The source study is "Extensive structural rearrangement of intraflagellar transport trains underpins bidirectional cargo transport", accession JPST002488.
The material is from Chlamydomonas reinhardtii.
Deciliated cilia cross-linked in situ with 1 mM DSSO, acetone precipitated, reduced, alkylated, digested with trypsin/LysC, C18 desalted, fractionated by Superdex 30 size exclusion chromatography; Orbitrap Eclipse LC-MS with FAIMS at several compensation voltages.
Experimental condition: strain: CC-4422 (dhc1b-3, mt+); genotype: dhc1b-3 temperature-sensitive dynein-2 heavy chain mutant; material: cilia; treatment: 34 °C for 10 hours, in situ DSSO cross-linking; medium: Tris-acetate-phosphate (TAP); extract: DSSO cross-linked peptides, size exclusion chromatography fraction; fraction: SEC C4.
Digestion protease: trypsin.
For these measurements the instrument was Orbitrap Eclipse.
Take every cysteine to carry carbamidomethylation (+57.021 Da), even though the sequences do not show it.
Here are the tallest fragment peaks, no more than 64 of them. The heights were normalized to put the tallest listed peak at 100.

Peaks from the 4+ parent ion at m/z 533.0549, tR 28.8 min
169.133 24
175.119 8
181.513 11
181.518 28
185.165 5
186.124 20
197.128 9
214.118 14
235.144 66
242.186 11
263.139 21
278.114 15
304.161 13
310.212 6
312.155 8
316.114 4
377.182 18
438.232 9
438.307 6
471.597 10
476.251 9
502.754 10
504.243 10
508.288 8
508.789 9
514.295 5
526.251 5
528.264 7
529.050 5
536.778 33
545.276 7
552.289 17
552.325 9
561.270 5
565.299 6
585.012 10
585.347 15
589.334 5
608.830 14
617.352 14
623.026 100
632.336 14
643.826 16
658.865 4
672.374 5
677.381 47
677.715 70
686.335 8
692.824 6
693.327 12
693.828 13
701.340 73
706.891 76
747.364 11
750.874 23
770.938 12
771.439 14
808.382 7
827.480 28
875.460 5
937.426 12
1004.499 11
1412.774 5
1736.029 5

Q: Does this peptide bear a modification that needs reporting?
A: No.

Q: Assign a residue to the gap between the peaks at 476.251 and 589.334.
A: Gap 113.083: leucine or isoleucine (L/I), residue mass 113.084.

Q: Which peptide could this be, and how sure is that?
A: VYNVLKPVLVEKDKAEER
Reliability: near certain, 99%

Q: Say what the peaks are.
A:
- 623.026: y16(3+)
- 706.891: y12(2+)
- 677.715: y17(3+)+i
- 235.144: a2
- 677.381: y17(3+)
- 827.480: y14(2+)
- 169.133: int PV-28
- 263.139: b2
- 186.124: int NV-28
- 377.182: b3
- 552.289: y9(2+)
- 278.114: int YN
- 585.347: y15(3+)+i
- 608.830: y10(2+)
- 771.439: y13(2+)+i
- 214.118: int NV
- 632.336: y5
- 304.161: y2
- 770.938: y13(2+)
- 1004.499: y8
- 242.186: int LK
- 747.364: y6
- 471.597: y12(3+)
- 504.243: y4
- 585.012: y15(3+)
- 502.754: y8(2+)
- 476.251: b4
- 197.128: int PV
- 438.232: y7(2+)
- 508.288: y17(4+)
- 175.119: y1
- 310.212: int PVL
- 438.307: int VLKP
- 1412.774: y12
- 875.460: y7
- 514.295: y13(3+)
- 589.334: b5